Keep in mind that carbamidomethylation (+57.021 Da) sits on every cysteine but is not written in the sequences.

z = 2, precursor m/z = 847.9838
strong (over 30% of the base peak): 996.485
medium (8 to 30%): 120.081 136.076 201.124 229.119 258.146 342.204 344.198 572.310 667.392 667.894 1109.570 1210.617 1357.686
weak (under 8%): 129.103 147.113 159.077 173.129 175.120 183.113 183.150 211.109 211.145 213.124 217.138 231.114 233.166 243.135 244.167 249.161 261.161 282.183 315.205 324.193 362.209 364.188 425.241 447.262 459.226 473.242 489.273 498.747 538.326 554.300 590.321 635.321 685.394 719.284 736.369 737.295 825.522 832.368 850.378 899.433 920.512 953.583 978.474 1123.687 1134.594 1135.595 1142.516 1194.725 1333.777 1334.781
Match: MLQQAGIQPDILVLR, probability 80%
Ions assigned:
825.522 → y_7+
1123.687 → y_10+
953.583 → y_8+
1194.725 → y_11+
175.120 → y_1+
217.138 → a_2+

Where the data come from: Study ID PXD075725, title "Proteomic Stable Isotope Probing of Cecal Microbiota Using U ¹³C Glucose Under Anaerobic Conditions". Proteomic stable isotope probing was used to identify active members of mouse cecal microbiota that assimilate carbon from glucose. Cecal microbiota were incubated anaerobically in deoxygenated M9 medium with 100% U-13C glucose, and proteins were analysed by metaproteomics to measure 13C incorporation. Sample conditions: organism: mouse cecal microbiota; treatment: 100% U-13C glucose labelling; medium: deoxygenated M9 medium with 0.3 g/L sodium thioglycolate; setting: anaerobic incubation. Proteins were proteolysed with trypsin. Instrument used: Orbitrap Fusion Lumos. Fragmentation used: HCD.